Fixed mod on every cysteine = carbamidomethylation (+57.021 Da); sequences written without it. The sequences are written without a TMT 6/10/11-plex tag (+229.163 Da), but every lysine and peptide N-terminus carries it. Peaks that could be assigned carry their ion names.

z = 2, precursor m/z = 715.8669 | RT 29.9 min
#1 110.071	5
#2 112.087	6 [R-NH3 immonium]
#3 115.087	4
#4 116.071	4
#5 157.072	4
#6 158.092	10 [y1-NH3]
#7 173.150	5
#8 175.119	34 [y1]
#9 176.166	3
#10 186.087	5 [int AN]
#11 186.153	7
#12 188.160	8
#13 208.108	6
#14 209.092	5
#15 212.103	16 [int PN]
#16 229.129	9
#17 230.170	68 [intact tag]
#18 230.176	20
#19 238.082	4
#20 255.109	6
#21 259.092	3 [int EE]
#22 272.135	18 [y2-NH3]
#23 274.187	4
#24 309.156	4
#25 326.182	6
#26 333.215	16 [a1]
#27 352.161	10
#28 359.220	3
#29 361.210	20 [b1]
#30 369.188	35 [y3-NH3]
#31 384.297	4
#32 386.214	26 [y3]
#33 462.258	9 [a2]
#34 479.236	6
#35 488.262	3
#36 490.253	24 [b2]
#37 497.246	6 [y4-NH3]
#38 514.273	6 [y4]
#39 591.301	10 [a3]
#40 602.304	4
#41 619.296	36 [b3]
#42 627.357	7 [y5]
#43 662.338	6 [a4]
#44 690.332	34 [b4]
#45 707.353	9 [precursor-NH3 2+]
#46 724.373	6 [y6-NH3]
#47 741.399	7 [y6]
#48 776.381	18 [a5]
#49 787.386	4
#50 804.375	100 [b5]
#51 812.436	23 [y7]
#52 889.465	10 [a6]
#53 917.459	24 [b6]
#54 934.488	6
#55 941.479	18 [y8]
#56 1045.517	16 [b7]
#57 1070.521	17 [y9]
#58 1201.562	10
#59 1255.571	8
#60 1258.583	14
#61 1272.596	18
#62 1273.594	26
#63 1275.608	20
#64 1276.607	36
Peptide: MEEANIQPNR
Assignment confidence: 0.99
Lower-ranked matches: n/a
Monoisotopic mass: 1429.7187 Da
Error: +0.4 ppm
Taxon: Homo sapiens
Neutral mass: 1429.719 Da

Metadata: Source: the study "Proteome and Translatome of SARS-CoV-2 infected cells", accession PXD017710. Species sampled: Homo sapiens. The sample: run type: fraction series; material: cells; fraction: 2. Proteolytic enzyme: trypsin. Fragmentation was carried out by HCD, with Q Exactive HF as the instrument.